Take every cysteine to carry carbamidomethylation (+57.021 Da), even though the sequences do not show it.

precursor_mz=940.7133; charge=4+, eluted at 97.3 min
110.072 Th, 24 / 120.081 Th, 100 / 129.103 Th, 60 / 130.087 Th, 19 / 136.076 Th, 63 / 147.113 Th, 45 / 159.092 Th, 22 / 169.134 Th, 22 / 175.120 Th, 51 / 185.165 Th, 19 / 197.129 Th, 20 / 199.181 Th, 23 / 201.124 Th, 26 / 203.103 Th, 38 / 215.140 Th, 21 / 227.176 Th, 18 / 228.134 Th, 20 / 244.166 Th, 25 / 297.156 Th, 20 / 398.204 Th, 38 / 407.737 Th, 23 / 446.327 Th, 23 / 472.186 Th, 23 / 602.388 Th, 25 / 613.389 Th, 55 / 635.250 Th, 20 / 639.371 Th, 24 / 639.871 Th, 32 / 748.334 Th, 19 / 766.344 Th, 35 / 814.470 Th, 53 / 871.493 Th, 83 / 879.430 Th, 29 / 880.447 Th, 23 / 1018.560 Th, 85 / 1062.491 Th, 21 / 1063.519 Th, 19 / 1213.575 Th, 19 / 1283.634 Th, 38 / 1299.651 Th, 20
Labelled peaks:
147.11 y1
602.39 y6
814.47 y8
407.74 y8++
871.49 y9
1018.56 y10
1283.63 y24++
766.34 b6
879.43 b7
129.10 y1-H2O
130.09 y1-NH3
201.12 y2-NH3
472.19 b4-H2O
635.25 b5-H2O
748.33 b6-H2O
1062.49 b10-H2O
197.13 internal TL-H2O
199.18 internal LI-CO
215.14 internal TL
227.18 internal LI
228.13 internal IGG
120.08 Imm-F
136.08 Imm-Y
Shortlist:
- ECSIYLIGGSIPEEDAGKLYNTCAVFGPDGTLLAK with an M+1 precursor (confidence 60%)
Measured neutral mass: 3758.824 Da (M+1 peak)

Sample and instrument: The specimen is from Homo sapiens. Sample details: material: bladder tissue; method: LC-MS/MS, Q Exactive HF. The digest was prepared with trypsin. Fragmentation was carried out by HCD.